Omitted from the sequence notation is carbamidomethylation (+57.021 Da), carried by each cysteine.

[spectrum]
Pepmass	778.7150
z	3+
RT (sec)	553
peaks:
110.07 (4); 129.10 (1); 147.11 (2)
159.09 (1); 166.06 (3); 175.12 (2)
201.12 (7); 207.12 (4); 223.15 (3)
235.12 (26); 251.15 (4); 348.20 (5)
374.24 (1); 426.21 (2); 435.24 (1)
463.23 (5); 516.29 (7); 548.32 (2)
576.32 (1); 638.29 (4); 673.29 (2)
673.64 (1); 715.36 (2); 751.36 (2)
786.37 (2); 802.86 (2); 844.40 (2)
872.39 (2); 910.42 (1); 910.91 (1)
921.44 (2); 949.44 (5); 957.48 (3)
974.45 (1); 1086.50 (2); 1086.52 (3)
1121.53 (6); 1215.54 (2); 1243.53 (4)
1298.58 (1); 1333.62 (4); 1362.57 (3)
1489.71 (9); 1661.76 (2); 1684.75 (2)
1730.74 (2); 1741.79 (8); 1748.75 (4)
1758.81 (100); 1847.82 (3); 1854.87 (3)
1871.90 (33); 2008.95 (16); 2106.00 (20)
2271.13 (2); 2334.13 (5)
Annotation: y1 at 175.12; y4 at 516.29; y9 at 1121.53; y11 at 1333.62; y12 at 1489.71; y14 at 1661.76; y15 at 1758.81; y16 at 1871.90; y17 at 2008.95; y18 at 2106.00; b4 at 463.23; b5 at 576.32; y15-NH3 at 1741.79; y16-NH3 at 1854.87; a2 at 201.12; a4 at 435.24; a5 at 548.32; p at 2334.13; int PH-CO at 207.12; int HL-CO at 223.15; int PH at 235.12; int HL at 251.15; int IPH at 348.20; int PGDR at 426.21; int PGDRPD at 638.29; immonium H at 110.07
Best candidate: DIPHLPGDRPDFTQNDVQNR (confidence 99%)
Modifications: none
Chemical formula: C99H152N32O34
Theoretical neutral mass: 2333.1149 Da
Error: +3.6 ppm
Matched intensity: 82%
Bonds covered: 10 of 19
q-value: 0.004
Neutral mass: 2333.123 Da

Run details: Digestion: trypsin. The spectra were recorded on Orbitrap Fusion Lumos.